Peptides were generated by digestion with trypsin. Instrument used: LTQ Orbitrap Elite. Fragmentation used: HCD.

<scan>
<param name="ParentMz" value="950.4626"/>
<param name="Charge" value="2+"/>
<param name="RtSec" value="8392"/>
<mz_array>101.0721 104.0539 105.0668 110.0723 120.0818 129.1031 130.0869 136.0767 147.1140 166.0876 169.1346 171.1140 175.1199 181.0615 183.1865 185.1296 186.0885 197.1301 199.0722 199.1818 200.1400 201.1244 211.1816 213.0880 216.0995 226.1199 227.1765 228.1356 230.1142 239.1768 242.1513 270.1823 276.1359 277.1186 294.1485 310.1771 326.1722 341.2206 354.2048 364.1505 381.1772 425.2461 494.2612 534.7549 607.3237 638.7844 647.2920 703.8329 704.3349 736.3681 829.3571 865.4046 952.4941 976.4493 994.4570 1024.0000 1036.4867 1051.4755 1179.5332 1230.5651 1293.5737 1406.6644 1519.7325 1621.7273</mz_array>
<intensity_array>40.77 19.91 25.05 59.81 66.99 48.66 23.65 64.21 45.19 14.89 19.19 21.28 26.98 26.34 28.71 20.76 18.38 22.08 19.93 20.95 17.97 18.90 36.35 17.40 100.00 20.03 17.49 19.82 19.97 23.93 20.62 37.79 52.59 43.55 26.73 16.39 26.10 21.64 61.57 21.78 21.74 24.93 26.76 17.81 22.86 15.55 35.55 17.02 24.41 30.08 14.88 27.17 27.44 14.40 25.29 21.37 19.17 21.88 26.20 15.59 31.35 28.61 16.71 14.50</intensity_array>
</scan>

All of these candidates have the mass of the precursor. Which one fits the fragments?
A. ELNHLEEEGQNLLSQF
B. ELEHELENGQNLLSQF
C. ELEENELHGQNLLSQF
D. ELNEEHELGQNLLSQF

Candidate A. b and y ions matched to peaks: 15 for A, 12 for B, 12 for C and 12 for D.

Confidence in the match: very high, 98%
Fragment matches: 101.0721 = imm(Q); 110.0723 = imm(H); 120.0818 = imm(F); 166.0876 = y1; 276.1359 = y2-H2O; 277.1186 = y2-NH3; 294.1485 = y2; 341.2206 = int(NLL); 364.1505 = y3-NH3; 381.1772 = y3; 494.2612 = y4; 607.3237 = b5; 638.7844 = b11-NH3^2; 647.2920 = b11^2; 703.8329 = b12^2; 704.3349 = b12^2 13C; 736.3681 = b6; 865.4046 = b7; 976.4493 = b8-H2O; 994.4570 = b8; 1051.4755 = b9; 1179.5332 = b10; 1293.5737 = b11; 1406.6644 = b12; 1519.7325 = b13